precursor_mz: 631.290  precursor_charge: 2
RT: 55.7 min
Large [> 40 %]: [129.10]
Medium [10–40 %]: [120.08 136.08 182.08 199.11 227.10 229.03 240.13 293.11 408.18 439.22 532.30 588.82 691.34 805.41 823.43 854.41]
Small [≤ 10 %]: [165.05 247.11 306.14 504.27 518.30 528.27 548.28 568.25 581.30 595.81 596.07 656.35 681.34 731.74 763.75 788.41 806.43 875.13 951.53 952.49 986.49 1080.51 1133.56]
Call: KNVADYYPEY - good
Calculated monoisotopic mass: 1260.5663 Da; Explained intensity: 24%; Bonds covered: 3 of 9; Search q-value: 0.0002; Protein match: V-type proton ATPase subunit d 1 (ATP6V0D1, P61421); Residues: 265-274; Order not shown by the fragments: K1-Y6, P8-E9
Marked peaks: y1 182.08, y3 408.18, b6 691.34, b7 854.41, b9 1080.51, y2-H2O 293.11, imm(Y) 136.08

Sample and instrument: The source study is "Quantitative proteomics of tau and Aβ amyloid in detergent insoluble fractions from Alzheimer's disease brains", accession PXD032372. This sample is of Homo sapiens origin. Recorded for this sample: material: frontal cortex; clinical group: Alzheimer's disease. Digestion of the proteins employed Lys-N. How were the spectra acquired? On Orbitrap Eclipse, using HCD.